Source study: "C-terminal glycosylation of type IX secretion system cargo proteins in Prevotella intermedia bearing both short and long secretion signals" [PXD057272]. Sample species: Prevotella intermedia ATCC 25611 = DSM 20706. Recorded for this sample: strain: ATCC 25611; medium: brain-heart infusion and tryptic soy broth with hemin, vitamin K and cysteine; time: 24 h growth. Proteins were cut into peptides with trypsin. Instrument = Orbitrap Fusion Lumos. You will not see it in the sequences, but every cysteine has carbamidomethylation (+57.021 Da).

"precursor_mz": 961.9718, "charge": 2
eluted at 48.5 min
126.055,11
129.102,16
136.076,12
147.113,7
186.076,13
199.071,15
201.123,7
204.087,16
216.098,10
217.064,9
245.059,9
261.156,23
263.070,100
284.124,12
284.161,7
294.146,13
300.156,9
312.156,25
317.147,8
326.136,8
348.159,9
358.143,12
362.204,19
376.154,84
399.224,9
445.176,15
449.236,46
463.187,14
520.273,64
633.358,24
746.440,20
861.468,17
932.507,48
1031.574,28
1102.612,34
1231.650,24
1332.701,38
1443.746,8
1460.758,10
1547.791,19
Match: M[Oxidation]DLSQTEAVADLIASTNK (prob. 99%)
Mods: oxidation on M1
Mass error: -0.6 ppm
Share of listed intensity explained: 88%
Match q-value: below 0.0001
Protein match: tRNA modification GTPase MnmE (mnmE, Q5XW13)
Residues: 129-146
Species: Prevotella intermedia
Observed mass: 1921.929 Da
Order taken from the database: M1-D2
Annotated peaks: y1-H2O 129.10, y1 147.11, b2-CH4SO 199.07, int(LS) 201.12, int(SQ) 216.10, b2-H2O 245.06, y2 261.16, b2 263.07, int(EAV) 300.16, b3-CH4SO 312.16, int(SQT) 317.15, a3 348.16, b3-H2O 358.14, y3 362.20, b3 376.15, int(VADL) 399.22, b4-H2O 445.18, y4 449.24, b4 463.19, y5 520.27, y6 633.36, y7 746.44, y8 861.47, y9 932.51, y10 1031.57, y11 1102.61, y12 1231.65, y13 1332.70, y14-NH3 1443.75, y14 1460.76, y15 1547.79